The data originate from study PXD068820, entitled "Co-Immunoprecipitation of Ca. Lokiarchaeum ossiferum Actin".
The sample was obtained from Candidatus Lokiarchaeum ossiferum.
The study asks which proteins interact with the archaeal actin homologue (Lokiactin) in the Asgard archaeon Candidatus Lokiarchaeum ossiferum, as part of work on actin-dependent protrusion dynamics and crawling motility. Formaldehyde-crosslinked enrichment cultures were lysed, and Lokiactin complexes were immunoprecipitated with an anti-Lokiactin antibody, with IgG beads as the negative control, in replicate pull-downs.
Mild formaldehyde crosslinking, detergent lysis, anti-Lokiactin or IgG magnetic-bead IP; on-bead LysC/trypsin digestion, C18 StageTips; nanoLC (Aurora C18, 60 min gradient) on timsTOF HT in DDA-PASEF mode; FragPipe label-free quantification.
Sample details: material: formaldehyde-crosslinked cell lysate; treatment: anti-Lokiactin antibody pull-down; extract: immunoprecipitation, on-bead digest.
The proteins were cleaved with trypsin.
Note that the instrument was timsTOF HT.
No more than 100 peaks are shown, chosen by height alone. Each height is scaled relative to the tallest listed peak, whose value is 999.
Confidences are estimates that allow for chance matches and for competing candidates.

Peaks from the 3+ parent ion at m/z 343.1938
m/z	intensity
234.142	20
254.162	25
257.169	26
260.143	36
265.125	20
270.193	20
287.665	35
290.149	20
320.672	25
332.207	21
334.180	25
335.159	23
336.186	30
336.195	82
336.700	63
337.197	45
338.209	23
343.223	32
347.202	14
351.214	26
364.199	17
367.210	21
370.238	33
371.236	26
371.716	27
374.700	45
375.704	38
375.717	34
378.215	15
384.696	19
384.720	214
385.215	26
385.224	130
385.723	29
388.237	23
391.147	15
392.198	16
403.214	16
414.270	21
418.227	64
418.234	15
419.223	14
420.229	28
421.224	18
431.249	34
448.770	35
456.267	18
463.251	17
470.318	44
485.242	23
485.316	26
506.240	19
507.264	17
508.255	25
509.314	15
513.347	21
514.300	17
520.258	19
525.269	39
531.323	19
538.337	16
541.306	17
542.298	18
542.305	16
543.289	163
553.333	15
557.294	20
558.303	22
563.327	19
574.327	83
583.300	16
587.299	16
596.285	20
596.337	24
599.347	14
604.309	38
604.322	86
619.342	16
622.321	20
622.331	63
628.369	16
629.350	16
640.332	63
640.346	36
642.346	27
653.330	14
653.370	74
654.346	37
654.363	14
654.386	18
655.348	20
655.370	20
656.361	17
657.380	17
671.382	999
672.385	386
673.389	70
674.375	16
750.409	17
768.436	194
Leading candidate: MKPPRPSSK
Conf.: almost certain, 99%
Modifications: none; Molecular formula: C44H78N14O12S; Calculated monoisotopic mass: 1026.5644 Da; Bonds covered: 6 of 8; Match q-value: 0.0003; Source protein: Uncharacterized protein (NEF87_002070, A0ABY6HQW4); Order not shown by the fragments: P6-S7, S8-K9
Fragment ions:
y2	234.142
internal PR	254.162
b2	260.143
y5^2+	287.665
y6^2+	336.195
y6^2+ iso1	336.700
internal PPR	351.214
y7-H2O^2+	375.717
y7^2+	384.720
y7^2+ iso1	385.224
y7^2+ iso2	385.723
y4	418.227
y8^2+	448.770
y5-NH3	557.294
y5	574.327
internal PPRPSS	622.331
y6-H2O	653.370
y6-NH3	654.363
y6	671.382
y6 iso1	672.385
y6 iso2	673.389
y7-H2O	750.409
y7	768.436